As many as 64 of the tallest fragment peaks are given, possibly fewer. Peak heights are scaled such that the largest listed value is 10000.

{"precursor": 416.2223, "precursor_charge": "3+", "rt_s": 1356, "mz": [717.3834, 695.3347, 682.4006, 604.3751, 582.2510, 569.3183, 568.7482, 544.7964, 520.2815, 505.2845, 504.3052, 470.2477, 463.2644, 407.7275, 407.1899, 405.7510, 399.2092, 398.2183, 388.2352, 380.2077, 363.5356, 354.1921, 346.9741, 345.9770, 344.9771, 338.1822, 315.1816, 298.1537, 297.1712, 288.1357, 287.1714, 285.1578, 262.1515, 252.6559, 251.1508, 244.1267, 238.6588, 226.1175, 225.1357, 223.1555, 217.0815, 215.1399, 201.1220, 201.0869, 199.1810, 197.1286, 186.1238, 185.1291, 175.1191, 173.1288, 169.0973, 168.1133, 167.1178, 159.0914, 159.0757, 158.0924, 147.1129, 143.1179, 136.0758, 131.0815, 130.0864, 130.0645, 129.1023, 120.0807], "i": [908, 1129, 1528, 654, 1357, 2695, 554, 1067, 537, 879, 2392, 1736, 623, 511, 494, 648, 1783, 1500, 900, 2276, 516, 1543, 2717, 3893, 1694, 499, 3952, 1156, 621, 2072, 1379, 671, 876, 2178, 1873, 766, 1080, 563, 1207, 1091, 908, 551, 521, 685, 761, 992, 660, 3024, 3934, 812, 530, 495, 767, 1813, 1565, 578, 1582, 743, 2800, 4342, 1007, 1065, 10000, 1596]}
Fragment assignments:
  175.1191 y1
  262.1515 y2
  399.2092 y3
  470.2477 y4
  569.3183 y5
  285.1578 y5 2+
  682.4006 y6
  405.7510 y7 2+
  463.2644 y8 2+
  544.7964 y9 2+
  363.5356 y9 3+
  159.0757 b2
  158.0924 y1-NH3
  380.2077 b7-H2O 2+
  131.0815 a2
  407.1899 YDK internal
  136.0758 Imm-Y
ID: SAYDKIVAHSR
Conf.: 0.99
Mods: none
Molecular formula: C54H87N17O17
Monoisotopic mass: 1245.6466 Da
Precursor mass error: -1.2 ppm
Bonds covered: 9 of 10
Protein: Periostin (postnb, A0A8C4I9T9)
Residues: 21-31
Organism: Dicentrarchus labrax
Termini: one end was not made by the enzyme
Stretches of unproven order: S1-A2

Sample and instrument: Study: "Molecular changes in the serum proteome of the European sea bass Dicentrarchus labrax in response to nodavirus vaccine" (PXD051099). Source species: Dicentrarchus labrax. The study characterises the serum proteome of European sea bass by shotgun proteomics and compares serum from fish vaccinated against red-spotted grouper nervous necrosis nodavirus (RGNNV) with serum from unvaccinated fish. The sample: material: blood serum. Enzyme: trypsin. The measurements were made on Orbitrap Exploris 480.